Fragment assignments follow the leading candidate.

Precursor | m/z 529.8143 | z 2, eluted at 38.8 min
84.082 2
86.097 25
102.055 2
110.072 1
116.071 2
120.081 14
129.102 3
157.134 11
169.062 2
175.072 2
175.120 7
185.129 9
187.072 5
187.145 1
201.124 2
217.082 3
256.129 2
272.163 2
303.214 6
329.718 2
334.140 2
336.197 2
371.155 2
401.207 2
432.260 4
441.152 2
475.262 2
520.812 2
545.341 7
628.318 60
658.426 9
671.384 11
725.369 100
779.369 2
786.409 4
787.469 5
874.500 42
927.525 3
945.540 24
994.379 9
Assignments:
y1 175.12
y2 303.21
y3 432.26
y4 545.34
y5 658.43
y5 2+ 329.72
y6 787.47
y7 874.50
y8 945.54
b2 185.13
b3 272.16
b4 401.21
y8-H2O 927.53
a2 157.13
parent-H2O 2+ 520.81
SE internal 217.08
Imm-K-NH3 84.08
Imm-L/I 86.10
Imm-E 102.06
Plausible peptides: {"IASELIEKR": "99%"}
Mods: none
Elemental formula: C46H83N13O15
Calculated monoisotopic mass: 1057.6132 Da
Intensity explained: 42%
Bond coverage: 8 of 8
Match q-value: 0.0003
Residues the ladder does not order: none

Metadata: Species sampled: Homo sapiens. Experimental condition: extract: MHC class I immunoprecipitated peptides. Digestion enzyme: none used. The instrument was orbitrap.